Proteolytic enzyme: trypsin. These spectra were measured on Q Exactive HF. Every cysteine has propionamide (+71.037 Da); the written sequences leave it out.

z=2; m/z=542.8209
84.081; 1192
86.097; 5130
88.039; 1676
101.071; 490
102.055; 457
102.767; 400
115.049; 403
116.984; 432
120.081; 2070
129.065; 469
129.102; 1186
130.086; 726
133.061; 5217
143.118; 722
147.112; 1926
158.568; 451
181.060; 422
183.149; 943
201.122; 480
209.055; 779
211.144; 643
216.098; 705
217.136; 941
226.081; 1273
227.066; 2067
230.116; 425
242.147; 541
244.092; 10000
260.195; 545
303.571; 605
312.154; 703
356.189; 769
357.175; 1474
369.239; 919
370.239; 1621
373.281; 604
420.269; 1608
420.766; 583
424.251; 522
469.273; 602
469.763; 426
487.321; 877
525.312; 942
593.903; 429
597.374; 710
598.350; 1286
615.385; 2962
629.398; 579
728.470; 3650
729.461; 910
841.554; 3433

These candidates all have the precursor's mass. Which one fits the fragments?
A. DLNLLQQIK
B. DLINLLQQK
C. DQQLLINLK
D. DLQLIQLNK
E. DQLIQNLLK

The answer is E, DQLIQNLLK.

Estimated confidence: 0.99
Annotated peaks:
147.112 → y1
260.195 → y2
373.281 → y3
487.321 → y4
615.385 → y5
728.470 → y6
841.554 → y7
244.092 → b2
357.175 → b3
129.102 → y1-18
130.086 → y1-17
598.350 → y5-17
226.081 → b2-18
227.066 → b2-17
88.039 → a1
216.098 → a2
356.189 → int. IQN
469.273 → int. LIQN
84.081 → imm. K-17
86.097 → imm. L/I
101.071 → imm. Q